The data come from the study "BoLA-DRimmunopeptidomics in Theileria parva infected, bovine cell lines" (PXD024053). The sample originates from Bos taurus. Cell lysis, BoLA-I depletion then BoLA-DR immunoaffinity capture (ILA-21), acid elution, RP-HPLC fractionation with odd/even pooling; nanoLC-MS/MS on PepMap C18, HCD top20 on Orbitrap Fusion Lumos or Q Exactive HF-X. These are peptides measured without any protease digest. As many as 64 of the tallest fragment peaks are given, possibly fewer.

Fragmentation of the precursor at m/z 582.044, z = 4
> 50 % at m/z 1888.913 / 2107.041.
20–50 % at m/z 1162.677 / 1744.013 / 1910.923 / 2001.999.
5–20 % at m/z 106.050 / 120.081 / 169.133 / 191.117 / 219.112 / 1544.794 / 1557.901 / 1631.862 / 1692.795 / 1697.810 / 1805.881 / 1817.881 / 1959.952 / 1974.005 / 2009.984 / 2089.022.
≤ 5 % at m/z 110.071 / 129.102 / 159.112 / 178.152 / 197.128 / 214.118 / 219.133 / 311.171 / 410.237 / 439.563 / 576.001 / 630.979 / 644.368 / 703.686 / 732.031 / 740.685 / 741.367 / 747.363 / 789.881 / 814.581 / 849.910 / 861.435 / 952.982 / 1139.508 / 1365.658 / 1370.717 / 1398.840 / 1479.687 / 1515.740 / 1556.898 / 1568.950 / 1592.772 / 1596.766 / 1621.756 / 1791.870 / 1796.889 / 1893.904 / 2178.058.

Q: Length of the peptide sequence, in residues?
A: Residue count: 21.

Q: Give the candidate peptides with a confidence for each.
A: FAPVNVTTEVKSVEMHHEALS
Confidence in the match: 0.99

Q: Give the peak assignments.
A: 106.050 [y_1], 110.071 [immonium H], 120.081 [immonium F], 169.133 [internal PV-CO], 191.117 [a_2], 197.128 [internal PV], 214.118 [internal VN], 219.112 [b_2], 219.133 [y_2], 311.171 [internal PVN], 410.237 [internal PVNV], 789.881 [y_14-H2O 2+], 1139.508 [y_10], 1596.766 [y_14], 1697.810 [y_15], 1796.889 [y_16], 1888.913 [b_17-H2O], 1893.904 [y_17-NH3], 1910.923 [y_17], 2009.984 [y_18], 2089.022 [b_19-H2O], 2107.041 [b_19], 2178.058 [y_20]

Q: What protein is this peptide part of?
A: Elongation factor 1-alpha 1 (EEF1A1, P68103), residues 280 to 300 (shared; other genes: 6).

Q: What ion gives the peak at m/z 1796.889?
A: m/z 1796.889 = y_16; the last 16 residues (VTTEVKSVEMHHEALS), charge 1+.

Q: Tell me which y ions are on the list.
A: y1, y2, y10, y14, y15, y16, y17, y18 and y20.